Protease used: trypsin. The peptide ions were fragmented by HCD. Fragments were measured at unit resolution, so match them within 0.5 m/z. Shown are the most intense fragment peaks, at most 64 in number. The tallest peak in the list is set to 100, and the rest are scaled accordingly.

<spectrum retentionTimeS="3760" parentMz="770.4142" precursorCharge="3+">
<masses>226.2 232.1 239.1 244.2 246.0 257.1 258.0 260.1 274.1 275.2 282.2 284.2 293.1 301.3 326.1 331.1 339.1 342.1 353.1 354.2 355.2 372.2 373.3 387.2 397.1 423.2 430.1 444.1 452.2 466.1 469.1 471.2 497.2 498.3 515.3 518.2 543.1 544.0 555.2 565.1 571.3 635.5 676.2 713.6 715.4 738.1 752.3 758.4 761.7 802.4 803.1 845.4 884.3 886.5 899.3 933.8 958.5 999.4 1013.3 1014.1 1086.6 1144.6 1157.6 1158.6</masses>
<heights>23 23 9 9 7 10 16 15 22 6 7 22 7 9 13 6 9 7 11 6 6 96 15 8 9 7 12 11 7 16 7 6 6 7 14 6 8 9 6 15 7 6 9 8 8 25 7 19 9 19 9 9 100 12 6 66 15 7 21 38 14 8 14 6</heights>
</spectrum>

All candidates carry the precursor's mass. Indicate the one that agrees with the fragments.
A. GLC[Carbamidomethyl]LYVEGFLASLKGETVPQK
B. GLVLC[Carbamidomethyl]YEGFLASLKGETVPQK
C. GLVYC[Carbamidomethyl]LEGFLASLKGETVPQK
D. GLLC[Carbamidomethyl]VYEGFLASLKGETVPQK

D - GLLC[Carbamidomethyl]VYEGFLASLKGETVPQK. In terms of matched b and y ions, the counts are 15 for A, 15 for B, 13 for C and 18 for D.

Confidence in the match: 0.99
Ion assignments:
y3: 372.2
y4: 471.2
y7: 758.4
y8: 886.5
y9: 999.4
y10: 1086.6
y10(2+): 544.0
y11: 1157.6
y14(2+): 738.1
y15(2+): 802.4
y16(2+): 884.3
y17(2+): 933.8
y18(3+): 676.2
b3: 284.2
b4: 444.1
y2-H2O: 257.1
y3-NH3: 355.2
y5-NH3: 555.2
a5: 515.3
y3+i: 373.3
y11+i: 1158.6